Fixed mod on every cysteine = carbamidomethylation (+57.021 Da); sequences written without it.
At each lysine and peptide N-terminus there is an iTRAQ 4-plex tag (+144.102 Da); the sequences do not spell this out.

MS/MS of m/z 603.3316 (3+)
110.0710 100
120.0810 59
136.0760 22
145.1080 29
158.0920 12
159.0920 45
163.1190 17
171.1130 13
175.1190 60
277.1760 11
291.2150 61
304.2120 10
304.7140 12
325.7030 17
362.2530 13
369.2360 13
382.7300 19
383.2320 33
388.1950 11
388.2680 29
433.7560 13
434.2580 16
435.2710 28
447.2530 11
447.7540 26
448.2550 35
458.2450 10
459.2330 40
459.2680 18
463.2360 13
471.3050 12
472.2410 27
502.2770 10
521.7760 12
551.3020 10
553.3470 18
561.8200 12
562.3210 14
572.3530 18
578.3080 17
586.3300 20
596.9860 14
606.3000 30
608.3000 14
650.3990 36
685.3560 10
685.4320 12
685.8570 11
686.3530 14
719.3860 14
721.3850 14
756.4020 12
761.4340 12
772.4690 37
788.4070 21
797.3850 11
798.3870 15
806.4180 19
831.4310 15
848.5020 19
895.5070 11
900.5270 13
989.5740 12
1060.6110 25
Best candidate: NVLDTSWPTPPPALR - 90%
Modified residues: only the fixed ones; Mass error: -1.1 ppm; Backbone bonds with an ion: 6 of 14; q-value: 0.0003; Source protein: Unconventional myosin-Ic (Myo1c, Q9WTI7); Protein positions: 827-841; Species: Mus musculus
Peak annotations:
110.0710 100 n/a
120.0810 59 n/a
136.0760 22 n/a
145.1080 29 intact tag
158.0920 12 y1-NH3
159.0920 45 imm(W)
163.1190 17 n/a
171.1130 13 n/a
175.1190 60 y1
277.1760 11 y5++
291.2150 61 n/a
304.2120 10 n/a
304.7140 12 n/a
325.7030 17 y6++
362.2530 13 n/a
369.2360 13 n/a
382.7300 19 n/a
383.2320 33 n/a
388.1950 11 n/a
388.2680 29 n/a
433.7560 13 n/a
434.2580 16 n/a
435.2710 28 n/a
447.2530 11 n/a
447.7540 26 n/a
448.2550 35 n/a
458.2450 10 n/a
459.2330 40 n/a
459.2680 18 n/a
463.2360 13 n/a
471.3050 12 b3
472.2410 27 n/a
502.2770 10 n/a
521.7760 12 n/a
551.3020 10 n/a
553.3470 18 y5
561.8200 12 n/a
562.3210 14 n/a
572.3530 18 n/a
578.3080 17 n/a
586.3300 20 b4
596.9860 14 n/a
606.3000 30 n/a
608.3000 14 n/a
650.3990 36 y6
685.3560 10 n/a
685.4320 12 n/a
685.8570 11 n/a
686.3530 14 n/a
719.3860 14 n/a
721.3850 14 n/a
756.4020 12 b6-H2O
761.4340 12 n/a
772.4690 37 n/a
788.4070 21 n/a
797.3850 11 n/a
798.3870 15 n/a
806.4180 19 n/a
831.4310 15 n/a
848.5020 19 y8
895.5070 11 n/a
900.5270 13 n/a
989.5740 12 n/a
1060.6110 25 n/a

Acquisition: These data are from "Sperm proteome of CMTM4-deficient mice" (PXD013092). Source species: Mus musculus. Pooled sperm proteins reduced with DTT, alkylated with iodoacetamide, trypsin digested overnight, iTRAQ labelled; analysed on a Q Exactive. The sample was digested using trypsin. The peptides were measured on Q Exactive.